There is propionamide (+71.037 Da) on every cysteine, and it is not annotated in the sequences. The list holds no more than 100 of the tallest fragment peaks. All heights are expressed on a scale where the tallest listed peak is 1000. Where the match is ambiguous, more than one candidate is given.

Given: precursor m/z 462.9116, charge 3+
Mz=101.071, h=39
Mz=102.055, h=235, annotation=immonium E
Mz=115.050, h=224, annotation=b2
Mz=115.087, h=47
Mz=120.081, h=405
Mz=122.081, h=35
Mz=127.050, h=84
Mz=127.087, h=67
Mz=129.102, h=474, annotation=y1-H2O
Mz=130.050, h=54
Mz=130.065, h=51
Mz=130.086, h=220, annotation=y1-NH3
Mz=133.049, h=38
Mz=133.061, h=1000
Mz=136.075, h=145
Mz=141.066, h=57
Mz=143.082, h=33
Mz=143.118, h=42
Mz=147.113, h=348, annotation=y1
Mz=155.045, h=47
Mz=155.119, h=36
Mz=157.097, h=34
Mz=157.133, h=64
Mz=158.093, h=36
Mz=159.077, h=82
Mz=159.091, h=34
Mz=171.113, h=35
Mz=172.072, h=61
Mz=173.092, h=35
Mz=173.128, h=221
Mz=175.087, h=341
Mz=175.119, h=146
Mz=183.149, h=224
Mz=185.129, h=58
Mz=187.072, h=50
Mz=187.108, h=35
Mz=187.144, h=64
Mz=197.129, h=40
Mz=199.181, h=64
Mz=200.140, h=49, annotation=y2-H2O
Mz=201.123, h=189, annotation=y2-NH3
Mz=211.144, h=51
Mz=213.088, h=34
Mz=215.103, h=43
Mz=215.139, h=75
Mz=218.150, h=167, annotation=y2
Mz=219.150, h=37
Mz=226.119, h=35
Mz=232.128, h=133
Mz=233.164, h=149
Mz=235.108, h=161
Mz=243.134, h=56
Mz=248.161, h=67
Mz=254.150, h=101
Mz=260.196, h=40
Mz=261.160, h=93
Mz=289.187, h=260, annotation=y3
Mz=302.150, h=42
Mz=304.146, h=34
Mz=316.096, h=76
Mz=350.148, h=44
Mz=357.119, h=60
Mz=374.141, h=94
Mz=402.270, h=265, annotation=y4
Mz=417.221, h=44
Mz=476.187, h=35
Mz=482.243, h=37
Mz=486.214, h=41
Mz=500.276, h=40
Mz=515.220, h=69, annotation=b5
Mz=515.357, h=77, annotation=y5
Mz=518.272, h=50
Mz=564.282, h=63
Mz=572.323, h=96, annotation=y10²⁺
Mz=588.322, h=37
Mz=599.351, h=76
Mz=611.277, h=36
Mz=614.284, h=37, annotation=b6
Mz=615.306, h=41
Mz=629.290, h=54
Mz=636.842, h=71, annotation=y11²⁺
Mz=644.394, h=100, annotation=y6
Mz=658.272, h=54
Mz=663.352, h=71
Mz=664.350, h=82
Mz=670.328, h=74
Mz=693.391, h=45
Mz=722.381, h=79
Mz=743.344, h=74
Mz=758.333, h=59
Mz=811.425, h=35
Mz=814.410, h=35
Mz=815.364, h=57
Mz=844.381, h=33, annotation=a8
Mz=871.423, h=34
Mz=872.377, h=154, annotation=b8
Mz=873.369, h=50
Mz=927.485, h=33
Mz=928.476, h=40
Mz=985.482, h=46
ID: GGEDRVEEIIAAK
Assignment confidence: 99%
Alternatives: -
Mods: none; Formula: C58H99N17O22; Calculated monoisotopic mass: 1385.7151 Da; Share of listed intensity explained: 32%; Protein match: Uncharacterized protein (PANT1444_LOCUS11002, A0A7S0HPY3); Location: 152-164; Observed mass: 1385.713 Da; Order taken from the database: D4-R5

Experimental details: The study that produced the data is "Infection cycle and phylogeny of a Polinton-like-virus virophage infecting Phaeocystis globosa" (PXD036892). Experimental condition: method: Q Exactive HF. The protease here was trypsin. For these spectra the fragmentation method was HCD.